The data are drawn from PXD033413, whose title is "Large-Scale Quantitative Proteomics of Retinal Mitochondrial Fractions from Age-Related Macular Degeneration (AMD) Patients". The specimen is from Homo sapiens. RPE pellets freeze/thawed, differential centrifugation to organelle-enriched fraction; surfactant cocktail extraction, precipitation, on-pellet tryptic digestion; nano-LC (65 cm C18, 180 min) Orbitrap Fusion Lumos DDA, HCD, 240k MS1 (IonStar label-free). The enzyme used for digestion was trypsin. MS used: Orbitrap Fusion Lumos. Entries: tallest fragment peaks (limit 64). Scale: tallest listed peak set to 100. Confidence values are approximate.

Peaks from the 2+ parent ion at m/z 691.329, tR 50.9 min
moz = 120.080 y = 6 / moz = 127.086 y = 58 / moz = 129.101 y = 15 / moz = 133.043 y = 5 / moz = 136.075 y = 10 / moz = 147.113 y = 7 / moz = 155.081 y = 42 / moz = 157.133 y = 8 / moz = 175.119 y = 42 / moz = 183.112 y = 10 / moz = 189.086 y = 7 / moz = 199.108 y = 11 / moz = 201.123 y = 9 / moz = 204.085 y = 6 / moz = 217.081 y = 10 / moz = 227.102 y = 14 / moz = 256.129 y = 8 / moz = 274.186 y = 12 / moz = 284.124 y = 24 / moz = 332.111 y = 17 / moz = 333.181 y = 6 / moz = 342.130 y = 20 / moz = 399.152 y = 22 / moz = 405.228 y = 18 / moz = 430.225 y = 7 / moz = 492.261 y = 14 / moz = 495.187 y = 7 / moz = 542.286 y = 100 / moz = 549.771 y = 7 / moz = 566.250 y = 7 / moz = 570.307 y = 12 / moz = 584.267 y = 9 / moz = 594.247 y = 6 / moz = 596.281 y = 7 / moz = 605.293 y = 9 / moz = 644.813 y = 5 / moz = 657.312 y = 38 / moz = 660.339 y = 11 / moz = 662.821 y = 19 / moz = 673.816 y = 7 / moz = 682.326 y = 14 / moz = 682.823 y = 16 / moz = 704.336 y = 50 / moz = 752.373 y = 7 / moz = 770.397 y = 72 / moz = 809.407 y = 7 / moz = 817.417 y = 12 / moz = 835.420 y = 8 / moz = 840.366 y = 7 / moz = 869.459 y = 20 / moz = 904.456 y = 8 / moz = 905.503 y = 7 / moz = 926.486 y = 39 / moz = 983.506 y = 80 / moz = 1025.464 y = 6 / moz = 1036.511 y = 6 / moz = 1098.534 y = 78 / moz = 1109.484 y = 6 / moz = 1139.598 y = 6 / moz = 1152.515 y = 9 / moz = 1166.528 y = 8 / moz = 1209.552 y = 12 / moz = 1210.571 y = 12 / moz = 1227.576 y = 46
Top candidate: GPEDGGVLDHMVR - almost certain, 99%
Theoretical neutral mass: 1380.6456 Da
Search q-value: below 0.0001
From protein: Ankyrin repeat domain-containing protein 33B (ANKRD33B, A6NCL7)
Residues whose order the peaks leave open: none
Labelled peaks: {"127.086": "a2", "155.081": "b2", "175.119": "y1", "199.108": "PE-28 internal", "227.102": "PE internal", "256.129": "a3", "274.186": "y2", "284.124": "b3", "342.130": "PED internal", "399.152": "b4", "405.228": "y3", "492.261": "y9^2+", "495.187": "b6-18", "542.286": "y4", "549.771": "y10^2+", "594.247": "b7-18", "605.293": "y11-18^2+", "657.312": "y5", "662.821": "y12^2+", "682.326": "prec-18^2+", "682.823": "prec-18^2+ M+1", "770.397": "y6", "840.366": "b9", "869.459": "y7", "926.486": "y8", "983.506": "y9", "1098.534": "y10", "1227.576": "y11"}